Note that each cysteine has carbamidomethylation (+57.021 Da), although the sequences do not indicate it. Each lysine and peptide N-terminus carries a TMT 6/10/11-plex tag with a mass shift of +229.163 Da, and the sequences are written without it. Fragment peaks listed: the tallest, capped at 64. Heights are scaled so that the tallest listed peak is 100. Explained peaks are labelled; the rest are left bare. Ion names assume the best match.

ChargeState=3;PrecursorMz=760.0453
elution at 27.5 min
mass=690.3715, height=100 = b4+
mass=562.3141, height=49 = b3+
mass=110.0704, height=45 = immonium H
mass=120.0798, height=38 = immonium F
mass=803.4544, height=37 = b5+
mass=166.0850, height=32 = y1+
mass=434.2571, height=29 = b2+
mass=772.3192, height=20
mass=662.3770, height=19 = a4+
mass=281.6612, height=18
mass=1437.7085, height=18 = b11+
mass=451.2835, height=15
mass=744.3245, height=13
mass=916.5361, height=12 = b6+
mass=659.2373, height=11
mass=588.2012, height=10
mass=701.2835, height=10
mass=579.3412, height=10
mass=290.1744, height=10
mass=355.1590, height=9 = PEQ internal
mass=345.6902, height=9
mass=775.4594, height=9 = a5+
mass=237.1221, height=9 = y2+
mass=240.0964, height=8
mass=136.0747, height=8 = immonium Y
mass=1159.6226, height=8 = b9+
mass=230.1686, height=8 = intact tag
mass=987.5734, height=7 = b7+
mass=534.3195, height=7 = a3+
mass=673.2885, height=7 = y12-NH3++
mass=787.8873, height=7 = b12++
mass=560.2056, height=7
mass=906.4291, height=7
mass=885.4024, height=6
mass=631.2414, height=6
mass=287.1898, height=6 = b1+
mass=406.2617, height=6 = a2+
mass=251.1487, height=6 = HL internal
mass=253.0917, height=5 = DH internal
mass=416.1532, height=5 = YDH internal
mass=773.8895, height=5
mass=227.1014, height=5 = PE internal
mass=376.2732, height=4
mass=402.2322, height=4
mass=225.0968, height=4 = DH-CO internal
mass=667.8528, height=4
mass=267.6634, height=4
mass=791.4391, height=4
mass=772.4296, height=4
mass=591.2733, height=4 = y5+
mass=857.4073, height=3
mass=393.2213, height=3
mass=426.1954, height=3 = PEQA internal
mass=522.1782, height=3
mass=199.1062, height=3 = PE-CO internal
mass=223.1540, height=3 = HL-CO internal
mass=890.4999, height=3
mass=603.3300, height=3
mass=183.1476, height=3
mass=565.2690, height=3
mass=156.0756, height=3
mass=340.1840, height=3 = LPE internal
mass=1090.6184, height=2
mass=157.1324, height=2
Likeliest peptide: GFQQILAGDYDHLPEQAF
Est. probability: 99%
Mass error: -5.6 ppm
Intensity explained: 70%
Bonds covered: 13 of 17
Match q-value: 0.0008

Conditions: Proteins were cut into peptides with trypsin. The peptide ions were fragmented by HCD.